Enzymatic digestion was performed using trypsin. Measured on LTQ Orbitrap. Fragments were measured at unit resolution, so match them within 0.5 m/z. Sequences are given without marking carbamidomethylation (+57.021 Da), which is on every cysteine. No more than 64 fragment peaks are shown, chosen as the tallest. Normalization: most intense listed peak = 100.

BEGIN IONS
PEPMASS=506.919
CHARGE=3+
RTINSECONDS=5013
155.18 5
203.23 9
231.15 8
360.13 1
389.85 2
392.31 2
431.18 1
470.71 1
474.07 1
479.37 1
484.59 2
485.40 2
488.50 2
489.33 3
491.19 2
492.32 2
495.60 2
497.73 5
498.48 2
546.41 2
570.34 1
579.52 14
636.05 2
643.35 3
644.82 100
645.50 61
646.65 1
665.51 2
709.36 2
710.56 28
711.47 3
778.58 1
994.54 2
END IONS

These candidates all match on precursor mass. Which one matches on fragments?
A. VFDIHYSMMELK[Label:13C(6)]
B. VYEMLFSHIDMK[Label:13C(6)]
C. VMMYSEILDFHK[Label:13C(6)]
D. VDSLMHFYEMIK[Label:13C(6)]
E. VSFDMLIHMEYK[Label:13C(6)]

(C)

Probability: 0.99
Peak annotations: a2 203.23, b2 231.15, b8^2+ 484.59, y8^2+ 497.73, y9^2+ 579.52, y10-H2O^2+ 636.05, y10^2+ 644.82, y5 665.51, y11^2+ 710.56, y6 778.58, y8 994.54